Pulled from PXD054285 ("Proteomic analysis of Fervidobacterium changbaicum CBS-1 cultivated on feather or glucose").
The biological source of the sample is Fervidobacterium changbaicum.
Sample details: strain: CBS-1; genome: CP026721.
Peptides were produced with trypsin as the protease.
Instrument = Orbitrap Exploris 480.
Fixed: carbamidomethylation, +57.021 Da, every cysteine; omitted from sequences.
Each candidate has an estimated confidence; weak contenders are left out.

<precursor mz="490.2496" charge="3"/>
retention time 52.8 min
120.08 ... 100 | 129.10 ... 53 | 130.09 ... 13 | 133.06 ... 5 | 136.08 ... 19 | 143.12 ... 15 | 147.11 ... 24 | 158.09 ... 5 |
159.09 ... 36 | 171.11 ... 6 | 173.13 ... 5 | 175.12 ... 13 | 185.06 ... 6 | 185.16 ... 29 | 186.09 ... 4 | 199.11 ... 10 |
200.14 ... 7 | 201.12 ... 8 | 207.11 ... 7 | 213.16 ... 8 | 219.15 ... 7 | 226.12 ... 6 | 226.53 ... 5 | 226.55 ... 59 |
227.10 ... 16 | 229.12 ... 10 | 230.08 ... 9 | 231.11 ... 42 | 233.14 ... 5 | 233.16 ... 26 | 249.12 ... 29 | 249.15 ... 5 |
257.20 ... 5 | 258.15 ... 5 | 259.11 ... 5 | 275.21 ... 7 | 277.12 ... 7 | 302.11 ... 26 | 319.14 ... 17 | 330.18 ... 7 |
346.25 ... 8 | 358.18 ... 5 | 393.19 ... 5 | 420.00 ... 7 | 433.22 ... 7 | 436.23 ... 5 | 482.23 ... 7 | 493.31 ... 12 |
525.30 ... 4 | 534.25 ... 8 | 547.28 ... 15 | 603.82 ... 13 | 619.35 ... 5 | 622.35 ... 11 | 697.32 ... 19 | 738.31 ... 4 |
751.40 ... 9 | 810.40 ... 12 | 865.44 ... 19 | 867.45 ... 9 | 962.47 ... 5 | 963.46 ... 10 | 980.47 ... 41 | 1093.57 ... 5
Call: EFVIDNEEFAKK [almost certain]
Modifications: none
Elemental formula: C67H101N15O22
Error: +1.6 ppm
Taxon: Fervidobacterium changbaicum
Measured neutral mass: 1467.727 Da
Residues the ladder does not order: E1-F2
Annotation: {"y1": 147.11, "y2": 275.21, "y3": 346.25, "y4": 493.31, "y5": 622.35, "y6": 751.40, "y7": 865.44, "y7(2+)": 433.22, "y8": 980.47, "y9(2+)": 547.28, "b2": 277.12, "y1-H2O": 129.10, "y1-NH3": 130.09, "y2-H2O": 257.20, "y8-H2O": 962.47, "y8-NH3(2+)": 482.23, "b2-H2O": 259.11, "b3-H2O": 358.18, "a2": 249.12, "imm(F)": 120.08}